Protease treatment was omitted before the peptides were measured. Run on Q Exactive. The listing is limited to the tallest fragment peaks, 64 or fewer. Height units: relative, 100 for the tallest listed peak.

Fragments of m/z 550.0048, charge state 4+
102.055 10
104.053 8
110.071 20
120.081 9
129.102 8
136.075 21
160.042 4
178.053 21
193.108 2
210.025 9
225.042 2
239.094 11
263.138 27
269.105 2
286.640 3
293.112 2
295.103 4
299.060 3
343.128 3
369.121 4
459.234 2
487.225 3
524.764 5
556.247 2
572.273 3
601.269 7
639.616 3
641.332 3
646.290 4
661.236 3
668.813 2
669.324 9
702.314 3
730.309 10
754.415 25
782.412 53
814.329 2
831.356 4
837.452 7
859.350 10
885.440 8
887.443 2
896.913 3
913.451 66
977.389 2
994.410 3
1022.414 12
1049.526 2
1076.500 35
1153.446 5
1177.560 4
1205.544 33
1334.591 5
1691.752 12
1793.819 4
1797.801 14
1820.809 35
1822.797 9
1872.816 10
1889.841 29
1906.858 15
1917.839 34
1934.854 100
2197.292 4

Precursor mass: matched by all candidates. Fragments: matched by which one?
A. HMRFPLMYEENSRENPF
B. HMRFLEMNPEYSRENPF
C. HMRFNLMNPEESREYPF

Option A: HMRFPLMYEENSRENPF. Counting the matched b and y ions gives 13 for A, 7 for B and 5 for C.

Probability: 99%
Assigned peaks: 102.055: imm(E), 104.053: imm(M), 110.071: imm(H), 120.081: imm(F), 136.075: imm(Y), 263.138: y2, 269.105: b2, 286.640: b4^2, 293.112: int YE, 487.225: int ENSR, 572.273: b4, 641.332: a5, 669.324: b5, 754.415: a6, 782.412: b6, 913.451: b7, 1076.500: b8, 1177.560: a9, 1205.544: b9, 1334.591: b10, 1691.752: b13, 1820.809: b14, 1906.858: a15, 1917.839: b15-17, 1934.854: b15